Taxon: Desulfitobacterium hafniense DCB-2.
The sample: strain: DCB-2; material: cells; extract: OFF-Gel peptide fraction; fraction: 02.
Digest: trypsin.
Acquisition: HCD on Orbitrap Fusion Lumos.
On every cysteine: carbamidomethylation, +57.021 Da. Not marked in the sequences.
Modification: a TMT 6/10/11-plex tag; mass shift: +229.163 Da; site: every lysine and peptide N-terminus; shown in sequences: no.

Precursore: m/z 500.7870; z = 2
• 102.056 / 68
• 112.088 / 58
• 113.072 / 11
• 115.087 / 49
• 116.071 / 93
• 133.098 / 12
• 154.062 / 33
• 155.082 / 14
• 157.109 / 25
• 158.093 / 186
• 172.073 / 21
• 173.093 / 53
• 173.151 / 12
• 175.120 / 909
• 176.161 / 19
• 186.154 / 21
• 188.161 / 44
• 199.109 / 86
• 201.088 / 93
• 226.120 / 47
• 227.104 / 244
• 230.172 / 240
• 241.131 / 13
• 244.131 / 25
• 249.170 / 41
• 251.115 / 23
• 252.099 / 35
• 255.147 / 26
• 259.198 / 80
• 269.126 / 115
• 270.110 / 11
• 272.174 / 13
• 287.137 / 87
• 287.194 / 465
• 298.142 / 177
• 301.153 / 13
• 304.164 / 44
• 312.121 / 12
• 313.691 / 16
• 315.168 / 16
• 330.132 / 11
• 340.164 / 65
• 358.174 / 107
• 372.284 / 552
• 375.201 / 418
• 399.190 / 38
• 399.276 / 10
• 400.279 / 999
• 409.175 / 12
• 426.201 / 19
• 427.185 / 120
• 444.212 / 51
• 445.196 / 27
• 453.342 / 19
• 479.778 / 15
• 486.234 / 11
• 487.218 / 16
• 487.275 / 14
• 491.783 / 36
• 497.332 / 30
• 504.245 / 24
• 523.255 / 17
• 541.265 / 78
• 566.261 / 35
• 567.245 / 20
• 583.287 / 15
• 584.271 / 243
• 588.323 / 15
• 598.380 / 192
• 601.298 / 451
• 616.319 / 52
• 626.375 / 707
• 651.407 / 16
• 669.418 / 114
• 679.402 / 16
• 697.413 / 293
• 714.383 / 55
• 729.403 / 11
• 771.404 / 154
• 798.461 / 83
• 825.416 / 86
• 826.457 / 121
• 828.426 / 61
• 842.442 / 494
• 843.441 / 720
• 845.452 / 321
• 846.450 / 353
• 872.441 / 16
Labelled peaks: 175.120 (y(1)), 304.164 (y(2)), 375.201 (y(3)), 504.245 (y(4)), 601.298 (y(5)), 301.153 (y(5)^2+), 714.383 (y(6)), 287.194 (b(1)), 400.279 (b(2)), 497.332 (b(3)), 626.375 (b(4)), 697.413 (b(5)), 826.457 (b(6)), 157.109 (y(1)-H2O), 158.093 (y(1)-NH3), 287.137 (y(2)-NH3), 358.174 (y(3)-NH3), 486.234 (y(4)-H2O), 487.218 (y(4)-NH3), 583.287 (y(5)-H2O), 584.271 (y(5)-NH3), 679.402 (b(5)-H2O), 259.198 (a(1)), 372.284 (a(2)), 598.380 (a(4)), 669.418 (a(5)), 798.461 (a(6)), 491.783 (p-H2O^2+), 173.093 (int. EA-CO), 199.109 (int. PE-CO), 201.088 (int. EA), 227.104 (int. PE), 298.142 (int. PEA), 312.121 (int. EAE-H2O), 330.132 (int. EAE), 427.185 (int. PEAE), 102.056 (E immonium), 112.088 (R-NH3 immonium), 230.172 (intact tag)
What it could be:
1. GIPEAER (high)
Backbone bonds with an ion: 6 of 6; Organism: Desulfitobacterium hafniense; Neutral mass: 999.559 Da